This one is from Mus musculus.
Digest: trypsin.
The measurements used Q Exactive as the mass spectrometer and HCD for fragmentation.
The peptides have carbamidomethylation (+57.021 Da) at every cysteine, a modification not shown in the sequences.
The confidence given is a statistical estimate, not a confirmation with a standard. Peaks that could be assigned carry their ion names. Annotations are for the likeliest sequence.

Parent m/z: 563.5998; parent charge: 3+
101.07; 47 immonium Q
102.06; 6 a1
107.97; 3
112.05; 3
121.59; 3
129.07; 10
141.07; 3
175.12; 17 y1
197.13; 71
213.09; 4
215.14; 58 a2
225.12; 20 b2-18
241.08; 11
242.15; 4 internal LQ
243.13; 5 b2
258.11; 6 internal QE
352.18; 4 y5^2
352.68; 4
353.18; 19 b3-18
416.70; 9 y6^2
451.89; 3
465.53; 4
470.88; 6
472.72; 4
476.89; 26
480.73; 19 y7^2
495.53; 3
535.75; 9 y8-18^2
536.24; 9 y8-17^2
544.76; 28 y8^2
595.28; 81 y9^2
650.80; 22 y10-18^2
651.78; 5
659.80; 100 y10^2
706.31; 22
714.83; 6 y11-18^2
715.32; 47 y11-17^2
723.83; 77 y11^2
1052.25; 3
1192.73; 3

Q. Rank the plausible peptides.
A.
  ELQETQQERENER - 99%

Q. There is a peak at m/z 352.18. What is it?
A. m/z 352.18 is labelled y5^2, which refers to the last 5 residues (RENER), charge 2+.

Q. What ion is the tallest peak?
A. Ion y10^2 is the peak at m/z 659.80: the last 10 residues (ETQQERENER), charge 2+.

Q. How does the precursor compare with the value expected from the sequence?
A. Compared with the calculated m/z (563.5993), the error amounts to +0.8 ppm.